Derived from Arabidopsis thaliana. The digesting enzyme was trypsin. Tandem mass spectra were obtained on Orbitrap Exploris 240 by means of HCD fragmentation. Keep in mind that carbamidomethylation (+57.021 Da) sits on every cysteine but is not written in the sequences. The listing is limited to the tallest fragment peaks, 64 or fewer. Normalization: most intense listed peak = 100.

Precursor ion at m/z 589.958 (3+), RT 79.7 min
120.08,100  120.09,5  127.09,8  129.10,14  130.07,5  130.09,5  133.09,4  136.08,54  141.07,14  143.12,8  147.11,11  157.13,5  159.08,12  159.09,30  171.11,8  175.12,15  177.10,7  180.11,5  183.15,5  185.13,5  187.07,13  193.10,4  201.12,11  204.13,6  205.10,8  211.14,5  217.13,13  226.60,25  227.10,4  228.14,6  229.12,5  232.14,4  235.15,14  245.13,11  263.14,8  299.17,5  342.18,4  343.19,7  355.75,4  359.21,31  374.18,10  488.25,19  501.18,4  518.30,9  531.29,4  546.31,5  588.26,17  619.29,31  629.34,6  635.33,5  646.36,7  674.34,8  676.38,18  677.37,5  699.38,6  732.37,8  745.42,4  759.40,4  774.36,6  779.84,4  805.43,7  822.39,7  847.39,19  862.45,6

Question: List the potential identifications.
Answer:
#1 YVWPFEVDIMEPSR	very strong

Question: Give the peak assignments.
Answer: 120.08 F immonium; 136.08 Y immonium; 159.09 W immonium; 175.12 y1; 180.11 y3 2+; 201.12 int. EV-CO; 227.10 int. EP; 229.12 int. EV; 235.15 a2; 245.13 b2-H2O; 263.14 b2; 342.18 y3-NH3; 359.21 y3; 374.18 int. IME; 488.25 y4; 588.26 int. PFEVD; 619.29 y5; 732.37 y6; 822.39 b6; 847.39 y7